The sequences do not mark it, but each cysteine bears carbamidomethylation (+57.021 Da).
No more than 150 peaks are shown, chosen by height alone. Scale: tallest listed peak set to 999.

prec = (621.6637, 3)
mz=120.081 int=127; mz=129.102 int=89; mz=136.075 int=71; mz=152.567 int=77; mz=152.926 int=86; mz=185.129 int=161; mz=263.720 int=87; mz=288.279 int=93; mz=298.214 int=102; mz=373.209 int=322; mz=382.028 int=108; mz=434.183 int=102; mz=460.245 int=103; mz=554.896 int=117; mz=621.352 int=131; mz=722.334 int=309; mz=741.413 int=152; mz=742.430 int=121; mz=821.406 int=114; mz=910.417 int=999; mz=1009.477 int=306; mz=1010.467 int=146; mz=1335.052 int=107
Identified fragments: 373.209 is y3 +PEK | 460.245 is y4 +S | 722.334 is y6 +FD | 910.417 is y8 +ST | 1009.477 is y9 +V | 185.129 is b2 +LA | 298.214 is b3 +L | 741.413 is b8 | 129.102 is y1-H2O | 120.081 is immonium F
Best match: LALVTGGEIVSTFDSPEK
Confidence: 90%
PTMs: none; Monoisotopic mass: 1861.9673 Da; Precursor error: +1.1 ppm; Explained intensity: 66%; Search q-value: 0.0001; Organism: Trichoplusia ni; Neutral mass: 1861.969 Da

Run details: The study's record names Spodoptera frugiperda and Trichoplusia ni. Experimental condition: strain: High Five; material: cells; extract: tryptic peptides, high pH reversed-phase prefractionated; method: MaxQuant Andromeda peak list, HCD FTMS. Digested with trypsin. Fragment m/z values are singly charged equivalents where a charge could be assigned, and as recorded otherwise.